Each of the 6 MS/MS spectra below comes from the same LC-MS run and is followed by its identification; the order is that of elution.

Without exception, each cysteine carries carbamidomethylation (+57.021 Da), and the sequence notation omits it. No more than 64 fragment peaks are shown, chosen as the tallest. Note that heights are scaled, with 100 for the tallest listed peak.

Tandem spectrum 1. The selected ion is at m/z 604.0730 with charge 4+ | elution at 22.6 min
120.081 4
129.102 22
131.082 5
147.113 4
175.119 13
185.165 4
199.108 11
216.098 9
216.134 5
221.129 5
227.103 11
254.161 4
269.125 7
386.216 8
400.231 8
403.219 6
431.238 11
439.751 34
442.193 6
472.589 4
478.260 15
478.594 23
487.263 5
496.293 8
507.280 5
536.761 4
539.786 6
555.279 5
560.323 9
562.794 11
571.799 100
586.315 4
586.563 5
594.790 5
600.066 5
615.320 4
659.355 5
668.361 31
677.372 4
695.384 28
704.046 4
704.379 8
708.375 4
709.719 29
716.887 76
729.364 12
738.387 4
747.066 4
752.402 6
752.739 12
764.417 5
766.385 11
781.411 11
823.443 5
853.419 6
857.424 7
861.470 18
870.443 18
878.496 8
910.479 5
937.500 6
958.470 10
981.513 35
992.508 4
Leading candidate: ASQPRPESKPESQIPPQRPQR
Confidence: 99%
Modifications: none
Explained intensity: 65%
Bond coverage: 15 of 20
Precursor neutral mass: 2412.263 Da
Residues whose order the peaks leave open: P6-E7, E11-S12, P15-R18
Assignments:
120.081 4 n/a
129.102 22 n/a
131.082 5 a2
147.113 4 n/a
175.119 13 y1
185.165 4 n/a
199.108 11 int. PE-CO
216.098 9 int. SQ
216.134 5 int. SK
221.129 5 n/a
227.103 11 int. PE
254.161 4 int. PR
269.125 7 b3-H2O
386.216 8 n/a
400.231 8 y3
403.219 6 n/a
431.238 11 y7-NH3^2
439.751 34 y7^2
442.193 6 int. PESQ
472.589 4 n/a
478.260 15 y12^3
478.594 23 y12^3 13C
487.263 5 n/a
496.293 8 y8^2
507.280 5 n/a
536.761 4 n/a
539.786 6 b10^2
555.279 5 int. PESQI
560.323 9 y9^2
562.794 11 n/a
571.799 100 n/a
586.315 4 y20^4
586.563 5 y20^4 13C
594.790 5 n/a
600.066 5 n/a
615.320 4 n/a
659.355 5 y11-H2O^2
668.361 31 y11^2
677.372 4 y17^3
695.384 28 int. PRPESK
704.046 4 n/a
704.379 8 b19^3
708.375 4 y12-NH3^2
709.719 29 y18^3
716.887 76 y12^2
729.364 12 n/a
738.387 4 a7
747.066 4 n/a
752.402 6 y19^3
752.739 12 y19^3 13C
764.417 5 y6-NH3
766.385 11 b7
781.411 11 y20^3
823.443 5 n/a
853.419 6 b8
857.424 7 n/a
861.470 18 y7-NH3
870.443 18 n/a
878.496 8 y7
910.479 5 n/a
937.500 6 y16^2
958.470 10 n/a
981.513 35 b9
992.508 4 n/a

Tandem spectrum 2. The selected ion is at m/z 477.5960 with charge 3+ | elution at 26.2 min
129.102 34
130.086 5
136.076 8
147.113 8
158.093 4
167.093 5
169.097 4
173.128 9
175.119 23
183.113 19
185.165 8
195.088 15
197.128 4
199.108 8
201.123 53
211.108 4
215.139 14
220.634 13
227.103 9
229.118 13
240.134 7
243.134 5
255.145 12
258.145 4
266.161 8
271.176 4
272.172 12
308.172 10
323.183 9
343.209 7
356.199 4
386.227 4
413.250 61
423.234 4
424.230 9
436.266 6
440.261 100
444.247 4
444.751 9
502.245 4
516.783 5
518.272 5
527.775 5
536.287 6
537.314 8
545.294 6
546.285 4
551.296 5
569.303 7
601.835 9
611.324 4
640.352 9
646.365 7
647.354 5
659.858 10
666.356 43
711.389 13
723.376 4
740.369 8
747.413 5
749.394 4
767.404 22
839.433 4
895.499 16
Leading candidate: EVLGHKTPEPAPR
Confidence: 99%
Modifications: none
Explained intensity: 63%
Bond coverage: 11 of 12
Precursor neutral mass: 1429.766 Da
Residues whose order the peaks leave open: E1-V2
Assignments:
129.102 34 n/a
130.086 5 n/a
136.076 8 n/a
147.113 8 n/a
158.093 4 y1-NH3
167.093 5 int. GH-CO
169.097 4 int. PA
173.128 9 n/a
175.119 23 y1
183.113 19 n/a
185.165 8 n/a
195.088 15 int. GH
197.128 4 n/a
199.108 8 int. TP
201.123 53 a2
211.108 4 b2-H2O
215.139 14 n/a
220.634 13 y4^2
227.103 9 int. PE
229.118 13 b2
240.134 7 n/a
243.134 5 n/a
255.145 12 y2-NH3
258.145 4 n/a
266.161 8 int. HK
271.176 4 n/a
272.172 12 y2
308.172 10 int. LGH
323.183 9 int. GHK
343.209 7 y3
356.199 4 n/a
386.227 4 n/a
413.250 61 n/a
423.234 4 y4-NH3
424.230 9 int. GHKT
436.266 6 int. LGHK
440.261 100 y4
444.247 4 n/a
444.751 9 n/a
502.245 4 n/a
516.783 5 y9^2
518.272 5 b5-H2O
527.775 5 n/a
536.287 6 b5
537.314 8 n/a
545.294 6 y10^2
546.285 4 n/a
551.296 5 y5-H2O
569.303 7 y5
601.835 9 y11^2
611.324 4 n/a
640.352 9 n/a
646.365 7 b6-H2O
647.354 5 b6-NH3
659.858 10 n/a
666.356 43 y6
711.389 13 n/a
723.376 4 n/a
740.369 8 n/a
747.413 5 b7-H2O
749.394 4 y7-H2O
767.404 22 y7
839.433 4 n/a
895.499 16 y8

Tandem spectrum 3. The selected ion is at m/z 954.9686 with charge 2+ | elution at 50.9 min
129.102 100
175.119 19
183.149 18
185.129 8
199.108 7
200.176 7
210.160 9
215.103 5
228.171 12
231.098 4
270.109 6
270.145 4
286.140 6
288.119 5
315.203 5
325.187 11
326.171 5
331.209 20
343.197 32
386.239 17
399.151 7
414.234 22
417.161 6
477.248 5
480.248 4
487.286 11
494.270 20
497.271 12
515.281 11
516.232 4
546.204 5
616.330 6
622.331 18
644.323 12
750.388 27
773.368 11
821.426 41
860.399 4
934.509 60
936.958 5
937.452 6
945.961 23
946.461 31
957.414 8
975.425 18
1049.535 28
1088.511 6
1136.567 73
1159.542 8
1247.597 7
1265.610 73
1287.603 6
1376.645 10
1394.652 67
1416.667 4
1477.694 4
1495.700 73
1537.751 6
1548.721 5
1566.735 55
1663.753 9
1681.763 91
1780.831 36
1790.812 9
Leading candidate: KVDATEESDLAQQYGVR
Confidence: 99%
Modifications: none
Explained intensity: 86%
Bond coverage: 15 of 16
Precursor neutral mass: 1907.923 Da
Residues whose order the peaks leave open: G15-V16
Assignments:
129.102 100 n/a
175.119 19 y1
183.149 18 n/a
185.129 8 int. LA
199.108 7 n/a
200.176 7 a2
210.160 9 b2-H2O
215.103 5 int. VD
228.171 12 b2
231.098 4 int. TE
270.109 6 int. DAT-H2O
270.145 4 n/a
286.140 6 int. VDA
288.119 5 int. DAT
315.203 5 a3
325.187 11 b3-H2O
326.171 5 b3-NH3
331.209 20 y3
343.197 32 b3
386.239 17 a4
399.151 7 n/a
414.234 22 b4
417.161 6 int. DATE
477.248 5 y4-NH3
480.248 4 n/a
487.286 11 a5
494.270 20 y4
497.271 12 b5-H2O
515.281 11 b5
516.232 4 n/a
546.204 5 n/a
616.330 6 a6
622.331 18 y5
644.323 12 b6
750.388 27 y6
773.368 11 b7
821.426 41 y7
860.399 4 b8
934.509 60 y8
936.958 5 n/a
937.452 6 n/a
945.961 23 parent-H2O^2
946.461 31 parent-NH3^2
957.414 8 b9-H2O
975.425 18 b9
1049.535 28 y9
1088.511 6 b10
1136.567 73 y10
1159.542 8 b11
1247.597 7 y11-H2O
1265.610 73 y11
1287.603 6 b12
1376.645 10 y12-H2O
1394.652 67 y12
1416.667 4 n/a
1477.694 4 y13-H2O
1495.700 73 y13
1537.751 6 n/a
1548.721 5 y14-H2O
1566.735 55 y14
1663.753 9 y15-H2O
1681.763 91 y15
1780.831 36 y16
1790.812 9 n/a

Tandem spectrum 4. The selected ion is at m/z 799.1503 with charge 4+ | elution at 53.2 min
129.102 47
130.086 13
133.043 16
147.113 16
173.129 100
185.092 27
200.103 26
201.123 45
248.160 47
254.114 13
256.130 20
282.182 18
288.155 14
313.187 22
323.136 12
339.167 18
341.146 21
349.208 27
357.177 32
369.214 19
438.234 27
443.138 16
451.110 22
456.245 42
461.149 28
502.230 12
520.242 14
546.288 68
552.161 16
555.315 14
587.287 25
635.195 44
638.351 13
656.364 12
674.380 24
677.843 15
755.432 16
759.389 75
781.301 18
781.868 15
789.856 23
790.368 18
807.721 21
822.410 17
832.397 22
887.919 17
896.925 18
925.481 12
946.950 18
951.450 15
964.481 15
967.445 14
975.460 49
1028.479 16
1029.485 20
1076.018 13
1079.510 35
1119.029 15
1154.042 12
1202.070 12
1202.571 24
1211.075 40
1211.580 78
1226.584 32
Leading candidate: SLSSVVTVPSSSLGTQTYTCNVNHKPSNTK
Confidence: 90%
Modifications: only the fixed ones
Explained intensity: 53%
Bond coverage: 12 of 29
Precursor neutral mass: 3192.572 Da
Residues whose order the peaks leave open: S1-L2, S4-V8, P9-S10, S11-L13, T15-Q16, Y18-V22, N23-K25, P26-N28
Assignments:
129.102 47 y1-H2O
130.086 13 y1-NH3
133.043 16 immonium C(cam)
147.113 16 y1
173.129 100 a2
185.092 27 int. PS
200.103 26 n/a
201.123 45 b2
248.160 47 y2
254.114 13 n/a
256.130 20 n/a
282.182 18 n/a
288.155 14 b3
313.187 22 int. KPS
323.136 12 n/a
339.167 18 n/a
341.146 21 n/a
349.208 27 n/a
357.177 32 b4-H2O
369.214 19 n/a
438.234 27 n/a
443.138 16 n/a
451.110 22 n/a
456.245 42 b5-H2O
461.149 28 n/a
502.230 12 n/a
520.242 14 n/a
546.288 68 y5
552.161 16 n/a
555.315 14 b6-H2O
587.287 25 n/a
635.195 44 n/a
638.351 13 n/a
656.364 12 b7-H2O
674.380 24 n/a
677.843 15 n/a
755.432 16 b8-H2O
759.389 75 n/a
781.301 18 n/a
781.868 15 y13^2
789.856 23 n/a
790.368 18 n/a
807.721 21 y22^3
822.410 17 n/a
832.397 22 y14^2
887.919 17 y15-NH3^2
896.925 18 n/a
925.481 12 y8
946.950 18 y16^2
951.450 15 n/a
964.481 15 n/a
967.445 14 n/a
975.460 49 y17^2
1028.479 16 n/a
1029.485 20 n/a
1076.018 13 n/a
1079.510 35 n/a
1119.029 15 y20^2
1154.042 12 y21-NH3^2
1202.070 12 y22-H2O^2
1202.571 24 y22-NH3^2
1211.075 40 y22^2
1211.580 78 y22^2 13C
1226.584 32 n/a

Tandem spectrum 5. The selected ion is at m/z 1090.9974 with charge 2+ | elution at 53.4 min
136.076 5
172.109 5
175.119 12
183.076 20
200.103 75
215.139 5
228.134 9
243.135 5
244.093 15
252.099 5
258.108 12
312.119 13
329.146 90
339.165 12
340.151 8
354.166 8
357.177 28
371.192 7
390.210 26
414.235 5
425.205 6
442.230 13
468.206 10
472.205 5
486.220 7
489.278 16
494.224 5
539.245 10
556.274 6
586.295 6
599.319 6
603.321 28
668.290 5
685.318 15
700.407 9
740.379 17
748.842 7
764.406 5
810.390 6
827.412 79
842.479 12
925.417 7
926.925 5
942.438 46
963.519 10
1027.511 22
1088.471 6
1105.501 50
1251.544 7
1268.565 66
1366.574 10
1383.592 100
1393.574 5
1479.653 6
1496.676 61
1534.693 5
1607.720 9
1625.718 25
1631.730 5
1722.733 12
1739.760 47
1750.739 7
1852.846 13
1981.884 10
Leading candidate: AQELNELDYYDSHNVNTR
Confidence: 99%
Modifications: none
Explained intensity: 90%
Bond coverage: 15 of 17
Precursor neutral mass: 2179.980 Da
Residues whose order the peaks leave open: A1-Q2, N16-T17
Assignments:
136.076 5 immonium Y
172.109 5 a2
175.119 12 y1
183.076 20 b2-NH3
200.103 75 b2
215.139 5 int. EL-CO
228.134 9 int. LN
243.135 5 int. EL
244.093 15 int. NE
252.099 5 n/a
258.108 12 int. QE
312.119 13 b3-NH3
329.146 90 b3
339.165 12 int. ELN-H2O
340.151 8 n/a
354.166 8 n/a
357.177 28 int. ELN
371.192 7 int. QEL
390.210 26 y3
414.235 5 a4
425.205 6 b4-NH3
442.230 13 b4
468.206 10 n/a
472.205 5 int. NELD
486.220 7 int. ELNE
489.278 16 y4
494.224 5 n/a
539.245 10 b5-NH3
556.274 6 b5
586.295 6 y5-NH3
599.319 6 n/a
603.321 28 y5
668.290 5 b6-NH3
685.318 15 b6
700.407 9 n/a
740.379 17 y6
748.842 7 y12^2
764.406 5 n/a
810.390 6 y7-NH3
827.412 79 y7
842.479 12 n/a
925.417 7 y8-NH3
926.925 5 y15^2
942.438 46 y8
963.519 10 n/a
1027.511 22 n/a
1088.471 6 y9-NH3
1105.501 50 y9
1251.544 7 y10-NH3
1268.565 66 y10
1366.574 10 y11-NH3
1383.592 100 y11
1393.574 5 n/a
1479.653 6 y12-NH3
1496.676 61 y12
1534.693 5 n/a
1607.720 9 y13-H2O
1625.718 25 y13
1631.730 5 n/a
1722.733 12 y14-NH3
1739.760 47 y14
1750.739 7 n/a
1852.846 13 y15
1981.884 10 y16

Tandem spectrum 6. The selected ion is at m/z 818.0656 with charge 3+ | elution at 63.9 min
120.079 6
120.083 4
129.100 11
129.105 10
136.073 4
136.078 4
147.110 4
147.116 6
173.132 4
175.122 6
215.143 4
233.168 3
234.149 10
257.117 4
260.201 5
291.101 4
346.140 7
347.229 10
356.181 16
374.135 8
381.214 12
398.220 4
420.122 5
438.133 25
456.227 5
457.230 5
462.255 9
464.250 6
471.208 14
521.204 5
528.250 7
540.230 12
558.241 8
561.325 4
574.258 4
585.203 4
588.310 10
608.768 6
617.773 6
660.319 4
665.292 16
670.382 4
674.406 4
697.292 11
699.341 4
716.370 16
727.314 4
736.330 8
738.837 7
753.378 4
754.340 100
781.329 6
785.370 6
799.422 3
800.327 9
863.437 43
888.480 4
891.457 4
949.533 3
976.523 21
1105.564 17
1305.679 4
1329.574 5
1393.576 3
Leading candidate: LFHM(+15.99)KEDTESLEIFQNEVAR
Confidence: 90%
Modifications: oxidation on M4
Explained intensity: 26%
Bond coverage: 8 of 19
Precursor neutral mass: 2451.175 Da
Residues whose order the peaks leave open: L1-H3, M4-E9, N16-R20
Assignments:
120.079 6 immonium F
120.083 4 n/a
129.100 11 n/a
129.105 10 n/a
136.073 4 n/a
136.078 4 n/a
147.110 4 n/a
147.116 6 n/a
173.132 4 n/a
175.122 6 n/a
215.143 4 n/a
233.168 3 a2
234.149 10 n/a
257.117 4 n/a
260.201 5 n/a
291.101 4 n/a
346.140 7 n/a
347.229 10 n/a
356.181 16 n/a
374.135 8 n/a
381.214 12 n/a
398.220 4 b3
420.122 5 n/a
438.133 25 n/a
456.227 5 n/a
457.230 5 n/a
462.255 9 n/a
464.250 6 n/a
471.208 14 n/a
521.204 5 n/a
528.250 7 n/a
540.230 12 n/a
558.241 8 n/a
561.325 4 n/a
574.258 4 b9^2
585.203 4 n/a
588.310 10 y5
608.768 6 b10-H2O^2
617.773 6 b10^2
660.319 4 n/a
665.292 16 n/a
670.382 4 n/a
674.406 4 n/a
697.292 11 n/a
699.341 4 y6-NH3
716.370 16 y6
727.314 4 n/a
736.330 8 n/a
738.837 7 b12^2
753.378 4 n/a
754.340 100 n/a
781.329 6 n/a
785.370 6 b6-NH3
799.422 3 n/a
800.327 9 n/a
863.437 43 y7
888.480 4 n/a
891.457 4 n/a
949.533 3 n/a
976.523 21 y8
1105.564 17 y9
1305.679 4 y11
1329.574 5 n/a
1393.576 3 n/a

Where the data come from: Organism of origin: Homo sapiens. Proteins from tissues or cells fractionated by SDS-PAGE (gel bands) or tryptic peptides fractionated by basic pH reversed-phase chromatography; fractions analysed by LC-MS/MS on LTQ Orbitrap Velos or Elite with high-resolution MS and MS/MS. Experimental condition: clinical group: histologically normal; time: fetal; material: gut; extract: basic reversed-phase peptide fractionation; method: basic reversed-phase fractionation, LTQ Orbitrap Elite; fraction: 19. Fragmentation = HCD.